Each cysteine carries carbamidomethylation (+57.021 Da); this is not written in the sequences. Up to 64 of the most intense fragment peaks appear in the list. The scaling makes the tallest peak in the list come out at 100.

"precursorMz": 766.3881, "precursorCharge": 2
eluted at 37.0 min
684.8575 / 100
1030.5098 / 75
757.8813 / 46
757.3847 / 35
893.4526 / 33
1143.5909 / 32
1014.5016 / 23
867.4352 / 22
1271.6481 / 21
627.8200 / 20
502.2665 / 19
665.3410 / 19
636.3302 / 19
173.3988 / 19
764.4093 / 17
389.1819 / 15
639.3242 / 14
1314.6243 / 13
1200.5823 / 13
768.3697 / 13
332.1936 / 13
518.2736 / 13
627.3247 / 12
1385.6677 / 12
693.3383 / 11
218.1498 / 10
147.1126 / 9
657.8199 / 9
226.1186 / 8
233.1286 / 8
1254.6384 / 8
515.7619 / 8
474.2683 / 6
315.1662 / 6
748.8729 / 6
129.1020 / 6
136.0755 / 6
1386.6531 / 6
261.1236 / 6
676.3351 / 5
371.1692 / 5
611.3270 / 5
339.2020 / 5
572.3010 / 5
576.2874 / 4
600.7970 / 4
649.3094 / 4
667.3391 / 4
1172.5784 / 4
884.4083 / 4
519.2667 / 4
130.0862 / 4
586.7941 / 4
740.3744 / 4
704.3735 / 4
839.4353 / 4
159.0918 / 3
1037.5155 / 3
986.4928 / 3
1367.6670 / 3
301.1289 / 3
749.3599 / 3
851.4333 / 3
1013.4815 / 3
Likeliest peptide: YPQLHEVFWNAK
Confidence: 0.99
Other possibilities: none in contention
Modified residues: none | Calculated monoisotopic mass: 1530.7619 Da | Error: -0.2 ppm | Share of listed intensity explained: 91% | Backbone bonds with an ion: 11 of 11 | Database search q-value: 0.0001 | Protein match: Superoxide dismutase [Ni] (sodN, A0A0D8FWJ3) | Residues: 158-169 | Protein's organism: Ferrimicrobium acidiphilum | Measured neutral mass: 1530.762 Da | Order not fixed by the main ion series: none
Interpreted peaks: y11++ at 684.86; y8 at 1030.51; p-NH3++ at 757.88; p-H2O++ at 757.38; y7 at 893.45; y9 at 1143.59; b8 at 1014.50; b7 at 867.44; y10 at 1271.65; y10-NH3++ at 627.82; b4 at 502.27; y5 at 665.34; y10++ at 636.33; y6 at 764.41; b3 at 389.18; b5 at 639.32; b10 at 1314.62; b9 at 1200.58; b6 at 768.37; y3 at 332.19; y4 at 518.27; y10-H2O++ at 627.32; b11 at 1385.67; b11++ at 693.34; y2 at 218.15; y1 at 147.11; b10++ at 657.82; internal-PQ at 226.12; a2 at 233.13; y10-NH3 at 1254.64; y8++ at 515.76; a4 at 474.27; y3-NH3 at 315.17; y1-H2O at 129.10; immonium Y at 136.08; b2 at 261.12; b3-H2O at 371.17; a5 at 611.33; internal-PQL at 339.20; y9++ at 572.30; b9++ at 600.80; b10-NH3++ at 649.31; y1-NH3 at 130.09; a6 at 740.37; internal-PQLHEV at 704.37; immonium W at 159.09; b11-H2O at 1367.67; internal-WN at 301.13; y8-NH3 at 1013.48

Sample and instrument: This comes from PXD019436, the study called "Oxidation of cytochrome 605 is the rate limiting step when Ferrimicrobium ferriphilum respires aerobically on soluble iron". Taxonomy: Ferrimicrobium acidiphilum DSM 19497. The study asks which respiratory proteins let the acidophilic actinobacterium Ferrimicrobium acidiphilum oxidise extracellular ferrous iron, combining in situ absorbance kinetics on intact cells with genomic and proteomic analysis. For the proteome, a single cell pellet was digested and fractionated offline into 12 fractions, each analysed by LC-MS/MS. The sample: run type: fraction series; strain: DSM 19497; material: cells; fraction: basic reverse phase fraction 02. The proteins were cleaved with trypsin. Mass spectrometer Orbitrap Fusion, fragmentation HCD.